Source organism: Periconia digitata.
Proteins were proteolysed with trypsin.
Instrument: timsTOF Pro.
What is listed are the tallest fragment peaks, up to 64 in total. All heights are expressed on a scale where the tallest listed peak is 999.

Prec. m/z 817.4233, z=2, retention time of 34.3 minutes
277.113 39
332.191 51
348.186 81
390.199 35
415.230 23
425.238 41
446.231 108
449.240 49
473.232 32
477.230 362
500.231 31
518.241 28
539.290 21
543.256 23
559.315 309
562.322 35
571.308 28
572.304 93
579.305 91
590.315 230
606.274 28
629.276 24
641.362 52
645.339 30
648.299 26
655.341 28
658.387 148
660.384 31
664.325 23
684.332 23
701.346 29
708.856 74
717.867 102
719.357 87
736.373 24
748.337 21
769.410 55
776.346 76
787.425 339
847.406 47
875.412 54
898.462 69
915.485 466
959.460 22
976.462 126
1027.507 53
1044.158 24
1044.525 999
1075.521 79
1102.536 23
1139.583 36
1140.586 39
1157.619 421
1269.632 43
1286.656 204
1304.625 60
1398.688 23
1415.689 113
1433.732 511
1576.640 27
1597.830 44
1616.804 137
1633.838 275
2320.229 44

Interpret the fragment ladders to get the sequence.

The precursor has m/z 817.4233 and charge 2+, which gives a neutral mass of 1632.832 Da.

The y-ion series, read from the C-terminus, with a start of 19.018 (water plus a proton):
y ion 332.191: +313.173 = a stretch of undetermined residues
y ion 446.231: +114.040 = N
y ion 559.315: +113.084 = L/I
y ion 658.387: +99.072 = V
y ion 787.425: +129.038 = E
y ion 915.485: +128.060 = Q
y ion 1044.525: +129.040 = E
y ion 1157.619: +113.094 = L/I
y ion 1286.656: +129.037 = E
y ion 1433.732: +147.076 = F
MH+ minus the last y ion: 200.11 = a gap that fits L/I + S, or T + V (order open)

b series (read from the N-terminus; start 1.007, a proton):
b ion 348.186: +347.179 = a stretch of undetermined residues
b ion 477.230: +129.044 = E
b ion 590.315: +113.085 = L/I
b ion 719.357: +129.042 = E
b ion 847.406: +128.049 = Q
b ion 976.462: +129.056 = E
b ion 1075.521: +99.059 = V

That gives <200.11>FELEQEVLN<313.173>; these steps do not settle the rest. I and L are not distinguished.

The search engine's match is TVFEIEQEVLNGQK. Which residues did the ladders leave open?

200.11 = TV (calculated 200.116)
313.173 = GQK (calculated 313.175)
Its calculated mass is 1632.836 Da, and the precursor gives 1632.832.

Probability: 99%
Fragment ions:
- y3, 332.191
- b3, 348.186
- internal FEI, 390.199
- y4, 446.231
- y8-H2O++, 449.240
- b4, 477.230
- internal EIEQ, 500.231
- y5, 559.315
- a5, 562.322
- b5-H2O, 572.304
- y10++, 579.305
- b5, 590.315
- y6-NH3, 641.362
- y6, 658.387
- b6-H2O, 701.346
- y12-NH3++, 708.856
- b6, 719.357
- y7-H2O, 769.410
- y7, 787.425
- b7, 847.406
- y8-NH3, 898.462
- y8, 915.485
- b8, 976.462
- y9-NH3, 1027.507
- y9, 1044.525
- b9, 1075.521
- y10-H2O, 1139.583
- y10-NH3, 1140.586
- y10, 1157.619
- y11-NH3, 1269.632
- y11, 1286.656
- y12-H2O, 1415.689
- y12, 1433.732
- prec, 1633.838